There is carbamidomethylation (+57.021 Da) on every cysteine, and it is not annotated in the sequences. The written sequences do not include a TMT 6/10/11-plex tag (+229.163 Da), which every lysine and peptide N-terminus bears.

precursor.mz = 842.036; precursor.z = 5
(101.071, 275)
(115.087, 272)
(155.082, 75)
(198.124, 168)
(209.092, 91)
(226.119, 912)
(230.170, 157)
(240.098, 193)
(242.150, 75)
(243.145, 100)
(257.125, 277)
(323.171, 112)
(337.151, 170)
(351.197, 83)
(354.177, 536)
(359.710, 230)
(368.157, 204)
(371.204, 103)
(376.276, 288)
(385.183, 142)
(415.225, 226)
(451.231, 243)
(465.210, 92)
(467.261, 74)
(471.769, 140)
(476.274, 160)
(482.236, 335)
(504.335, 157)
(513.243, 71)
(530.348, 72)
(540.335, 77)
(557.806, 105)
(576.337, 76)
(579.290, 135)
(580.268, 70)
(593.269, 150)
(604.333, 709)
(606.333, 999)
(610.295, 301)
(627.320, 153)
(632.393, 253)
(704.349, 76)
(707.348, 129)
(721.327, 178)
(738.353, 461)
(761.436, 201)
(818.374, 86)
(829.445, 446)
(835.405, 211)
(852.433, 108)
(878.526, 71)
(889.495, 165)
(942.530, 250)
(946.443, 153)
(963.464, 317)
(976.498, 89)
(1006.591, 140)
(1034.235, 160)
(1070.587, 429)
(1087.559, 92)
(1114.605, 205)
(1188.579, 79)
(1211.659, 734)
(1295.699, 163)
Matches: {"VM(ox)QPQLQPQPQQQQQPQPQQQQQPPQQEQQK": "probable, 90%"}
Modified residues: oxidation on M2
Formula: C173[13C]8H291N53[15N]2O58S
Calculated mass: 4205.1442 Da
Explained intensity: 62%
Bonds covered: 14 of 30
Source protein: Exonuclease 3'-5' domain-containing protein 2 (Exd2, B2GUW4)
Organism: Rattus norvegicus
Observed mass: 4205.144 Da
Assigned peaks:
- y8(2+), 606.333
- y8, 1211.659
- b3, 604.333
- int. QPQ, 354.177
- int. PQQQQQ, 738.353
- b5, 829.445
- b7, 1070.587
- int. QPQQ, 482.236
- int. PQQQQ, 610.295
- y1, 376.276
- Q immonium, 101.071
- y3, 632.393
- b6, 942.530
- int. QPQP, 451.231
- y7, 1114.605
- y4, 761.436
- y5, 889.495
- b9, 1295.699
- b2, 476.274
- y2, 504.335
- intact tag, 230.170
- int. QQQ, 385.183
- b7-CH4SO, 1006.591
- int. PQPQQ, 579.290
- int. PQPQQQ, 707.348
- int. PQP, 323.171
- y7(2+), 557.806
- y16(2+), 1087.559
- b3-CH4SO, 540.335
- a3, 576.337
- int. QPQL, 467.261
- int. QQQQ, 513.243
- b6-CH4SO, 878.526

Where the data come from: The sample analysed here came from Rattus norvegicus. The protein sample was treated with trypsin for digestion. Instrument for these spectra: LTQ Orbitrap Elite.